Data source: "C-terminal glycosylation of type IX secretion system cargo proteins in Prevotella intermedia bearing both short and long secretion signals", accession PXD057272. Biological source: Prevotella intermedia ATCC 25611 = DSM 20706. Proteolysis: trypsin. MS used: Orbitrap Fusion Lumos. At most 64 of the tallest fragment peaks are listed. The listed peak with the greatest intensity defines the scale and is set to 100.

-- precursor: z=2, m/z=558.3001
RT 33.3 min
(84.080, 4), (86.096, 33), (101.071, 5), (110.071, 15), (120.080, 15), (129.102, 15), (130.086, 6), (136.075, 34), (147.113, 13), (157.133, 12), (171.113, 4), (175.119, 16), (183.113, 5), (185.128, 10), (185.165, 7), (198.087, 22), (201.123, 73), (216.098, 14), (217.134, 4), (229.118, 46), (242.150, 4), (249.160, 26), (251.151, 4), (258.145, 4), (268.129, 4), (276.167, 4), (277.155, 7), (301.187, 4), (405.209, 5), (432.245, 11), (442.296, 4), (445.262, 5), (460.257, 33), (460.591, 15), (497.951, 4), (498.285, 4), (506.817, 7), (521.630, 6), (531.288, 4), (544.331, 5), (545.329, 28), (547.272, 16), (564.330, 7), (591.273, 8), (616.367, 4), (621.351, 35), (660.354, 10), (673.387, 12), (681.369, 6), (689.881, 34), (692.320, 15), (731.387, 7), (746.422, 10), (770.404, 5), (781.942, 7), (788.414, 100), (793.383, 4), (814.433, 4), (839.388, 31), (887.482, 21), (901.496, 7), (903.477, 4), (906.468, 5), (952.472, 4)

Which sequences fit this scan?
DLVDGAPSTIK
How sure: 0.99

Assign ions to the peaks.
84.080 -> K-NH3 immonium | 86.096 -> L/I immonium | 129.102 -> y1-H2O | 130.086 -> y1-NH3 | 147.113 -> y1 | 201.123 -> a2 | 229.118 -> b2 | 545.329 -> y5 | 616.367 -> y6 | 673.387 -> y7 | 770.404 -> y8-H2O | 788.414 -> y8 | 887.482 -> y9
Probable second peptide in the scan: YLFTADETR [z=2] - 175.119 -> y1 | 276.167 -> y2 | 277.155 -> b2 | 405.209 -> y3 | 591.273 -> y5 | 692.320 -> y6 | 839.388 -> y7 | 952.472 -> y8